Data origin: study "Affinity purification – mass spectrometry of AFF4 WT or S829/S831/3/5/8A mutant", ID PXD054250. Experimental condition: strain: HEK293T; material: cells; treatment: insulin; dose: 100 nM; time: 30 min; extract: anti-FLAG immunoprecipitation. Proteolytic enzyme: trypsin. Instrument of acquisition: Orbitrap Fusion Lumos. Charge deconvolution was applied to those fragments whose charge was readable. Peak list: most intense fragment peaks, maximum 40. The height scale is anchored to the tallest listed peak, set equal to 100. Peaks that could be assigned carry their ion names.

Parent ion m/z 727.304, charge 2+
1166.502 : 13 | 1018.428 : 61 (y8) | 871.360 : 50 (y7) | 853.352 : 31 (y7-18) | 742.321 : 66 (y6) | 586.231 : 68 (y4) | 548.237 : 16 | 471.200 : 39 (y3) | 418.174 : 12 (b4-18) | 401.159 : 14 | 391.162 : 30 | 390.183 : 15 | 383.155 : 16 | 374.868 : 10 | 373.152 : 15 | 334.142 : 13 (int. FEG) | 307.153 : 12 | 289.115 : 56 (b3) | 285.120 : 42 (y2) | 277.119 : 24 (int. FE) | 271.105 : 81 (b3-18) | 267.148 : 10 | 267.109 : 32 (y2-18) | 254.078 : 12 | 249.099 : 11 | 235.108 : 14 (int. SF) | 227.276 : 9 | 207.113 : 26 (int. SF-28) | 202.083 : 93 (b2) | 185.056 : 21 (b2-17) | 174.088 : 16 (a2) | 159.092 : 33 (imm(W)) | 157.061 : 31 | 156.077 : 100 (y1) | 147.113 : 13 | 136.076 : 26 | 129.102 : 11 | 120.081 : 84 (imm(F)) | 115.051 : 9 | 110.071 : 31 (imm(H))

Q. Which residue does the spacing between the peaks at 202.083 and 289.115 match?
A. Observed 87.032, residue mass 87.032, matched to serine (S).

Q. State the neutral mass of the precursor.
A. Result 1452.593 Da; calc: (m/z − 1.00728) × 2.

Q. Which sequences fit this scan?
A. SNSFFEGVDWEH
Reliability: 0.99

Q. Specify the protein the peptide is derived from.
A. Serine/threonine-protein kinase 38 (STK38, Q15208), residues 378 to 389.